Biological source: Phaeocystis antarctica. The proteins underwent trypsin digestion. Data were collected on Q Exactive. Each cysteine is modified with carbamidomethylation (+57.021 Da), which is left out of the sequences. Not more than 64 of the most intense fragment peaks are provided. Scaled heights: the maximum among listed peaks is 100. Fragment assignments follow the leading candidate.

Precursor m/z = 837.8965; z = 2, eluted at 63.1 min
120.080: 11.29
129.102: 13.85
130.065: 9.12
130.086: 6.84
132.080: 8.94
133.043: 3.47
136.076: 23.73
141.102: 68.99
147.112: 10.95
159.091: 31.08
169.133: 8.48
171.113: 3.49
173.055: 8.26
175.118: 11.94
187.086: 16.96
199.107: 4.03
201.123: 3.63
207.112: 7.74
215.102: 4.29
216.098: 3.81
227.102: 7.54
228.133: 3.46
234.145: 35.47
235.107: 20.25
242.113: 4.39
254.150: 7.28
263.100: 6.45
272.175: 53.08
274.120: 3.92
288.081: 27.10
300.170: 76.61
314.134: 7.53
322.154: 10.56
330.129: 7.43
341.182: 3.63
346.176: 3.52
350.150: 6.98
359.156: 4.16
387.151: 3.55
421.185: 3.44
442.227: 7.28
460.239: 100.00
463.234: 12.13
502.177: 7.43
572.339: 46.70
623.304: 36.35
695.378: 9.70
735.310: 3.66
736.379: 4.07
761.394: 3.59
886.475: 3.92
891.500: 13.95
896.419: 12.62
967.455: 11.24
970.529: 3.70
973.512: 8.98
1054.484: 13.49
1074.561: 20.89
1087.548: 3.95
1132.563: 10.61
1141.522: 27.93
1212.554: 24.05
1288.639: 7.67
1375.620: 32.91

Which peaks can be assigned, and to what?
147.112 = y1 +K | 572.339 = y6 | 886.475 = y8 +WQ | 973.512 = y9 +S | 1074.561 = y10 +T | 1288.639 = y12 +DV | 173.055 = b2 +DG | 288.081 = b3 +D | 387.151 = b4 +V | 502.177 = b5 +D | 129.102 = y1-18 | 130.086 = y1-17 | 201.123 = y2-17 | 359.156 = a4 | 159.091 = imm(W)

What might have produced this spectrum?
DGDVDVTSWQPGSLAK
Probability correct: 90%

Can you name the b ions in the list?
b2, b3, b4 and b5.

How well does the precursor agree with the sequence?
Referenced to the computed m/z of 837.9021, the error is -6.7 ppm.